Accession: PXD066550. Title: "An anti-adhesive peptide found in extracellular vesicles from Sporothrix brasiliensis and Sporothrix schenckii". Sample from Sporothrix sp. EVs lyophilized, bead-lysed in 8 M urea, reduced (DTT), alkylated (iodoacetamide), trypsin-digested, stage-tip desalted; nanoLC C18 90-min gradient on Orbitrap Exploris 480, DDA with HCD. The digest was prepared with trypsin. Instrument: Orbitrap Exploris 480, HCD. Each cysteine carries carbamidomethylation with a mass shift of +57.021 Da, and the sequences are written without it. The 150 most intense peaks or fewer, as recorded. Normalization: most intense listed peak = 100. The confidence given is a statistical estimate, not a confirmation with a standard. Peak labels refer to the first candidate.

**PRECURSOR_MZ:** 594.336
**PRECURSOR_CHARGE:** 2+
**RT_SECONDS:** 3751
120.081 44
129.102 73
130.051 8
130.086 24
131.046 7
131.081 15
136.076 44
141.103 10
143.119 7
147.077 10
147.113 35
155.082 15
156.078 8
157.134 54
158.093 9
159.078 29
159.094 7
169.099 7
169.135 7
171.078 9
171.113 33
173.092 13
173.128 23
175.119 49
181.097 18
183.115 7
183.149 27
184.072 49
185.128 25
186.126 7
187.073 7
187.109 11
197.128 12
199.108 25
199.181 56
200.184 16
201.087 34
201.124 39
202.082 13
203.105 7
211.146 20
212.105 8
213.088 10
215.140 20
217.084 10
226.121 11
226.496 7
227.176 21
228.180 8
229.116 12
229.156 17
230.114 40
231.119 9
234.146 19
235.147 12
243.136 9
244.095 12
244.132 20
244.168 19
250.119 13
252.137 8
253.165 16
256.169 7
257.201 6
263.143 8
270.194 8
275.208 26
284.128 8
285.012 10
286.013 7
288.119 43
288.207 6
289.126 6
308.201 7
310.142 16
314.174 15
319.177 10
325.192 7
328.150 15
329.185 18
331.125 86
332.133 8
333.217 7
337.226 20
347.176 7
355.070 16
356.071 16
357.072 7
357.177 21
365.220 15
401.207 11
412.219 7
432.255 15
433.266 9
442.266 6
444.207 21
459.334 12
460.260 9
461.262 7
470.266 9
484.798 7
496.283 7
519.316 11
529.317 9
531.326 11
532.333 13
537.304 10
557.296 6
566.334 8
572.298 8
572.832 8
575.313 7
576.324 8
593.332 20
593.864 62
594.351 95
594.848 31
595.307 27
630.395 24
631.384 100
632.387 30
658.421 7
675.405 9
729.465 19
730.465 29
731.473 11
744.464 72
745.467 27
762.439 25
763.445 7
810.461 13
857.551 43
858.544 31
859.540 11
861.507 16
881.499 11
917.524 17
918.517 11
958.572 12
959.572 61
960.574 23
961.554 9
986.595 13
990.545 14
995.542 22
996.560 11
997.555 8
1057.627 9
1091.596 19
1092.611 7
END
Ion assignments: 147.113 = y1, 275.208 = y2, 459.334 = y4, 631.384 = y6, 744.464 = y7, 857.551 = y8, 986.595 = y9, 1057.627 = y10, 529.317 = y10++, 131.046 = b1, 202.082 = b2, 331.125 = b3, 444.207 = b4, 557.296 = b5, 129.102 = y1-H2O, 130.086 = y1-NH3, 484.798 = y9-H2O++, 184.072 = b2-H2O, 244.095 = internal GDA, 314.174 = internal AEL, 357.177 = internal IGDA, 632.387 = y6 iso1, 745.467 = y7 iso1
Best candidate: (carb)-SAELIGDAIKK
Probability: 90%
Mods: carbamylation on the N-terminus | Chemical formula: C51H90N14O18 | Cleavages seen: 8 of 10 | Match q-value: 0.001 | Precursor neutral mass: 1186.657 Da